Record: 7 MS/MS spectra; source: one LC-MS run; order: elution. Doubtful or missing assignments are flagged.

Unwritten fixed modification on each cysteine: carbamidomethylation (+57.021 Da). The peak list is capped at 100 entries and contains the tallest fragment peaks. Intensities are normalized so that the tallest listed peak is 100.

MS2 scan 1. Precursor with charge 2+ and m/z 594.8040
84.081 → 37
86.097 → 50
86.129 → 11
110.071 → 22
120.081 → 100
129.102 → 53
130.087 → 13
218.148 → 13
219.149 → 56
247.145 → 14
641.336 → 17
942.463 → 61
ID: FVSDVSHELR (60%)
Assignments:
m/z 120.081: immonium F
m/z 942.463: y8+
m/z 219.149: a2+
m/z 86.097: immonium L/I
m/z 110.071: immonium H
m/z 641.336: y5+
m/z 247.145: b2+

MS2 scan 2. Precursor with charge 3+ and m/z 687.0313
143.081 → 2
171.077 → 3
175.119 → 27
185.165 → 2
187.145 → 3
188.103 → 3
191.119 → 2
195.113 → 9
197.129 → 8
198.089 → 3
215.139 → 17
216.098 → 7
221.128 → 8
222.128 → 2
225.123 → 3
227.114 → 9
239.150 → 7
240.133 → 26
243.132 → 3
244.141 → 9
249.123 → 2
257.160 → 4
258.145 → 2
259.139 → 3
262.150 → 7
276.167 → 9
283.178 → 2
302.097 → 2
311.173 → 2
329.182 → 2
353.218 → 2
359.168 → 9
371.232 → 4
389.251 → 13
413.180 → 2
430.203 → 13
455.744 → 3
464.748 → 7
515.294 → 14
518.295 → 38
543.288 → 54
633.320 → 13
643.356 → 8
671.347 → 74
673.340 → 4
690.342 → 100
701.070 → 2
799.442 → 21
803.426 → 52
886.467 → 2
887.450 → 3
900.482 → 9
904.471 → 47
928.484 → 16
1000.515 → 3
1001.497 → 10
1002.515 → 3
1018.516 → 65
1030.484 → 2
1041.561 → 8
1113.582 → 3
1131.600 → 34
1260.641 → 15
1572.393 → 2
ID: SRDAIQKEINTLGDELTR (99%)
Assignments:
m/z 690.342: y6+
m/z 671.347: b6+
m/z 1018.516: y9+
m/z 543.288: b5+
m/z 803.426: y7+
m/z 904.471: y8+
m/z 518.295: y4+
m/z 1131.600: y10+
m/z 175.119: y1+
m/z 240.133: internal KE-H2O
m/z 799.442: b7+
m/z 215.139: internal TL
m/z 928.484: b8+
m/z 1260.641: y11+
m/z 515.294: a5+
m/z 389.251: y3+
m/z 430.203: b4+
m/z 633.320: y5+
m/z 1001.497: y9-NH3+
m/z 244.141: b2+
m/z 359.168: b3+
m/z 227.114: b2-NH3+
m/z 276.167: y2+
m/z 643.356: a6+
m/z 197.129: internal TL-H2O
m/z 1041.561: b9+
m/z 216.098: internal NT
m/z 464.748: b8++
m/z 257.160: internal QK
m/z 225.123: internal EI-H2O
m/z 259.139: y2-NH3+
m/z 198.089: internal NT-H2O
m/z 887.450: y8-NH3+
m/z 455.744: b8-H2O++
m/z 187.145: internal TL-CO
m/z 1113.582: y10-H2O+
m/z 188.103: internal NT-CO
m/z 243.132: internal EI
m/z 329.182: internal INT
m/z 258.145: internal KE
m/z 311.173: internal INT-H2O
m/z 886.467: y8-H2O+
m/z 302.097: internal GDE
m/z 413.180: b4-NH3+

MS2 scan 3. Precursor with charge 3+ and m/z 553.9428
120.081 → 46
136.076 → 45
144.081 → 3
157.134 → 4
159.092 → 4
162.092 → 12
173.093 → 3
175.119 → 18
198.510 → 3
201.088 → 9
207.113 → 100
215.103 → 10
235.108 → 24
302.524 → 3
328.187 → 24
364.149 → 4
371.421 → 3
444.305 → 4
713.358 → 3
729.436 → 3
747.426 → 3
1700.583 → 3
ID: SFYAEAFDLGDRLR (90%)
Assignments:
m/z 207.113: a2+
m/z 120.081: immonium F
m/z 136.076: immonium Y
m/z 235.108: b2+
m/z 175.119: y1+
m/z 201.088: internal AE
m/z 364.149: internal YAE
m/z 444.305: y3+
m/z 729.436: y6+
m/z 173.093: internal AE-CO
m/z 713.358: y12++

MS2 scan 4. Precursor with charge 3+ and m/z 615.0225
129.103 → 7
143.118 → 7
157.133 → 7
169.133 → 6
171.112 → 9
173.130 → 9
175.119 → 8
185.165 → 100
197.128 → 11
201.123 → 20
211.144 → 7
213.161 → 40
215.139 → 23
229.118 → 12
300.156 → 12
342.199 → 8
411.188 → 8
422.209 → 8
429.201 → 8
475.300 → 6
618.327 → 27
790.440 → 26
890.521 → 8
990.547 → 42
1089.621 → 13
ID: LVEIADLVTVSIDKATR (90%)
Assignments:
m/z 185.165: a2+
m/z 990.547: y9+
m/z 213.161: b2+
m/z 790.440: y7+
m/z 201.123: internal VT
m/z 1089.621: y10+
m/z 229.118: internal VE
m/z 300.156: internal IAD
m/z 173.130: internal VT-CO
m/z 175.119: y1+
m/z 342.199: b3+
m/z 475.300: y4+

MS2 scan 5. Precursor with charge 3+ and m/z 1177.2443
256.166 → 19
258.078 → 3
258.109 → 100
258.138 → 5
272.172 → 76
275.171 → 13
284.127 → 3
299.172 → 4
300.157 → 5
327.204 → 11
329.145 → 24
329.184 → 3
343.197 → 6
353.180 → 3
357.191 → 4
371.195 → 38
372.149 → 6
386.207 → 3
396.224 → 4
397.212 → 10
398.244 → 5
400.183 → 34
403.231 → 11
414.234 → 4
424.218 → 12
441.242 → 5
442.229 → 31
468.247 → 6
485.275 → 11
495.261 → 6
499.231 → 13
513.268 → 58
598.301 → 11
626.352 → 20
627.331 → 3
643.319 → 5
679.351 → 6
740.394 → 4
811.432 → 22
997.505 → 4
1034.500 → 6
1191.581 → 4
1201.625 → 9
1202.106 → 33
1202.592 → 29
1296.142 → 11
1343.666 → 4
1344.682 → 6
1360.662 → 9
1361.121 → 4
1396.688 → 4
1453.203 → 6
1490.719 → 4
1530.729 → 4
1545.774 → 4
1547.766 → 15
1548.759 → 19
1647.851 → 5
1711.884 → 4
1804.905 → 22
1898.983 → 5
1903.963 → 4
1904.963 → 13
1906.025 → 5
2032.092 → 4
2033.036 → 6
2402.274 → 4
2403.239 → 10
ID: DAAIAALNAEGMPSWQVGTVGFGPRPAGEFEQGAK (90%)
Assignments:
m/z 258.109: b3+
m/z 513.268: b6+
m/z 371.195: b4+
m/z 442.229: b5+
m/z 1804.905: y18+
m/z 811.432: b9+
m/z 626.352: b7+
m/z 256.166: internal AAI
m/z 1548.759: y15+ iso1
m/z 1547.766: y15+
m/z 275.171: y3+
m/z 499.231: internal PSWQ
m/z 424.218: b5-H2O+
m/z 485.275: a6+
m/z 598.301: internal PSWQV
m/z 403.231: y4+
m/z 327.204: internal AAIA
m/z 343.197: a4+
m/z 495.261: b6-H2O+
m/z 679.351: y6+
m/z 372.149: internal NAEG
m/z 1343.666: y13+
m/z 1903.963: y19+
m/z 1490.719: y14+
m/z 1530.729: y15-NH3+
m/z 997.505: b11+
m/z 299.172: internal ALN
m/z 740.394: b8+
m/z 414.234: a5+
m/z 353.180: b4-H2O+
m/z 386.207: y4-NH3+

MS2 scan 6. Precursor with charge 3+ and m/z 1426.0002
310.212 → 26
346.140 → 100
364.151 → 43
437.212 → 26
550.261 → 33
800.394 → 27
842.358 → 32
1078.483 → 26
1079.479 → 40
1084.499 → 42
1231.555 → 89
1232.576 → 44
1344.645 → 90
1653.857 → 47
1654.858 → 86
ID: DFTLPGGPQSYIYDASM(ox)NYQAEGTPLVIFGGKEYGSGSSR (60%)
Assignments:
m/z 346.140: b3-H2O+
m/z 1344.645: y13+
m/z 1231.555: y12+
m/z 1654.858: y16+ iso1
m/z 1653.857: y16+
m/z 364.151: b3+
m/z 1084.499: y11+
m/z 550.261: y6+
m/z 842.358: y8+
m/z 437.212: internal PGGPQ
m/z 310.212: internal PLV

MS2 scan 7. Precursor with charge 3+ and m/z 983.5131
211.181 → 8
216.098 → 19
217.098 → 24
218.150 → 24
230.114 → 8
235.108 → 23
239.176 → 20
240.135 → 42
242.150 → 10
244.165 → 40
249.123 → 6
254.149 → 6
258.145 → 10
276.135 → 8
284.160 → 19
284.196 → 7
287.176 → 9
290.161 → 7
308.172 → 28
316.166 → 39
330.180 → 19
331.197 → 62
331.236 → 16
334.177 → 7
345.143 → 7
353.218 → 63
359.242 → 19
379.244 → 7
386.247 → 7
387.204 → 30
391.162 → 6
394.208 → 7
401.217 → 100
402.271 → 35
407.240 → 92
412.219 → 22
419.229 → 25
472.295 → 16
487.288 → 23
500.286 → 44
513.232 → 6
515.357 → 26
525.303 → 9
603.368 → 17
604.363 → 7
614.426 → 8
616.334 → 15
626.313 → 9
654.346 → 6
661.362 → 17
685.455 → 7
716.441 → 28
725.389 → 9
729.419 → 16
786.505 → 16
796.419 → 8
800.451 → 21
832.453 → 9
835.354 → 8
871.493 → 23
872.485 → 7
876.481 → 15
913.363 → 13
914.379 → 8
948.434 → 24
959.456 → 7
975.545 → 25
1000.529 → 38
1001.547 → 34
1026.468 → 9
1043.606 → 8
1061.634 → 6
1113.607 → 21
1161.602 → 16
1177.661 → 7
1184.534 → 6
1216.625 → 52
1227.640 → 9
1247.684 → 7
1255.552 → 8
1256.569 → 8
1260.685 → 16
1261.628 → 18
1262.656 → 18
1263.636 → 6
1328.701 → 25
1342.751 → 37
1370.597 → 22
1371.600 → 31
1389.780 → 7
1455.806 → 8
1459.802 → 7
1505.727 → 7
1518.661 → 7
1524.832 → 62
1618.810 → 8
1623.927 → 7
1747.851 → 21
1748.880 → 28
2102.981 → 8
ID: ALFSVPEGDGWRDISAADFQTAVIALAK (90%)
Assignments:
m/z 401.217: b4-H2O+
m/z 500.286: b5-H2O+
m/z 402.271: y4+
m/z 515.357: y5+
m/z 419.229: b4+
m/z 218.150: y2+
m/z 331.236: y3+
m/z 786.505: y8+
m/z 614.426: y6+
m/z 1043.606: y10-H2O+
m/z 685.455: y7+
m/z 1247.684: y12+
m/z 1061.634: y10+

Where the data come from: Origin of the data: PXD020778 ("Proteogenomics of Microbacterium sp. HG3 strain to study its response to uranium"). Sample from Microbacterium sp. Sample conditions: strain: HG3. The digest was prepared with trypsin. Data were collected on Q Exactive HF.